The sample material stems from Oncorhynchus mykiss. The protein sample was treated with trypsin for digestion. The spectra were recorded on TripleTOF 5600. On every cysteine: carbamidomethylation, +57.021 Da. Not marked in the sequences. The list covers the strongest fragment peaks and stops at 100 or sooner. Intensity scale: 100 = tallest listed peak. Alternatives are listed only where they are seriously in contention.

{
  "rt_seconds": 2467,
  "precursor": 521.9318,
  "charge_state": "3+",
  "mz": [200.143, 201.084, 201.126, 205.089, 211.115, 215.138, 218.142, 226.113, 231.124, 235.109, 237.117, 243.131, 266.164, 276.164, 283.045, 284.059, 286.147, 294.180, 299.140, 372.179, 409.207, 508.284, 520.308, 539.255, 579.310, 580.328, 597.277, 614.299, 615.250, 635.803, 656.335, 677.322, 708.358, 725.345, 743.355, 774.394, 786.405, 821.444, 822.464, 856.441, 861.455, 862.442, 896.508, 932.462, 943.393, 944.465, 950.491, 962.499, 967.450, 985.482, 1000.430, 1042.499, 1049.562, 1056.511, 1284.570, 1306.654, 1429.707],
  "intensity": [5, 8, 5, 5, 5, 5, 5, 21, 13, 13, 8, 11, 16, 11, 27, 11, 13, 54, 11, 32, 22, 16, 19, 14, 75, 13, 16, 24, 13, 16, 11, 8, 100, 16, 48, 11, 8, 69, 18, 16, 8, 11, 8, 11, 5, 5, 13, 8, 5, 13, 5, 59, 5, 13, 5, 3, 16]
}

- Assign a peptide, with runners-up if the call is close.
  KHYNAELEAVDFK (99%)

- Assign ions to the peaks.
  266.164 is b2; 294.180 is y2; 299.140 is b5-NH3 2+; 372.179 is b6 2+; 409.207 is y3; 508.284 is y4; 579.310 is y5; 597.277 is b5-NH3; 614.299 is b5; 635.803 is b11 2+; 708.358 is y6; 725.345 is b6-H2O; 743.355 is b6; 821.444 is y7; 856.441 is b7; 932.462 is y8-H2O; 950.491 is y8; 967.450 is b8-H2O; 985.482 is b8; 1056.511 is b9

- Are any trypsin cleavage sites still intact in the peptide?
  1 in total, after K1.

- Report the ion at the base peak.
  The peak at m/z 708.358 belongs to y6, i.e. the last 6 residues (EAVDFK), charge 1+.

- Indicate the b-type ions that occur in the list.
  b2, b5, b6, b7, b8, b9 and b11.